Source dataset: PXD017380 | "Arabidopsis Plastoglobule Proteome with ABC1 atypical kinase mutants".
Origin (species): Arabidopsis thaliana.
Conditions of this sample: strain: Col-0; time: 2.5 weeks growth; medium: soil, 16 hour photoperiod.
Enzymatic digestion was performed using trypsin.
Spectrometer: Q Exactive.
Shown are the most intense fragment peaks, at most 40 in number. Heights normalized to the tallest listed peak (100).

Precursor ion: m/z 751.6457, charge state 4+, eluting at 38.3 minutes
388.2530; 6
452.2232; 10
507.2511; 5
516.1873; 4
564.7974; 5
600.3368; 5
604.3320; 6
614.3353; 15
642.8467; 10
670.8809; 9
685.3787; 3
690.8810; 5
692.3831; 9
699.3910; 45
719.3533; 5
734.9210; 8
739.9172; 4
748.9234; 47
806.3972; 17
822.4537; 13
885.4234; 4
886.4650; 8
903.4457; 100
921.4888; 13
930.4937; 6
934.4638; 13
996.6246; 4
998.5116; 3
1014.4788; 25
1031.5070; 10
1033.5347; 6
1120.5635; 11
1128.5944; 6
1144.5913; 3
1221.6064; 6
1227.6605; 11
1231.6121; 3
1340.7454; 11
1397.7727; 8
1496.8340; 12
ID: ITK(+57.02)SKPETGEVIGVFESLQPSDTDLGAK
Confidence in the match: 0.30
Other candidates: ITKSK(+57.02)PETGEVIGVFESLQPSDTDLGAK [0.30]; ITKSKPETGE(+57.02)VIGVFESLQPSDTDLGAK [0.05]; ITKSKPE(+57.02)TGEVIGVFESLQPSDTDLGAK [0.05]; another sequence or form [0.30]
Measured neutral mass: 3002.554 Da
Marked peaks, assuming the first: y4 at 388.2530; y9^2+ at 452.2232; y10-H2O^2+ at 507.2511; b10^2+ at 564.7974; y6 at 604.3320; b11^2+ at 614.3353; b12^2+ at 670.8809; b13-NH3^2+ at 690.8810; b13^2+ at 699.3910; y7 at 719.3533; b14-H2O^2+ at 739.9172; b14^2+ at 748.9234; y8 at 806.3972; b15^2+ at 822.4537; y9-H2O at 885.4234; y9 at 903.4457; b17-H2O^2+ at 921.4888; b17^2+ at 930.4937; y10-NH3 at 1014.4788; y10 at 1031.5070; b10 at 1128.5944; y11 at 1144.5913; b11 at 1227.6605; y12 at 1231.6121; b12 at 1340.7454; b13 at 1397.7727; b14 at 1496.8340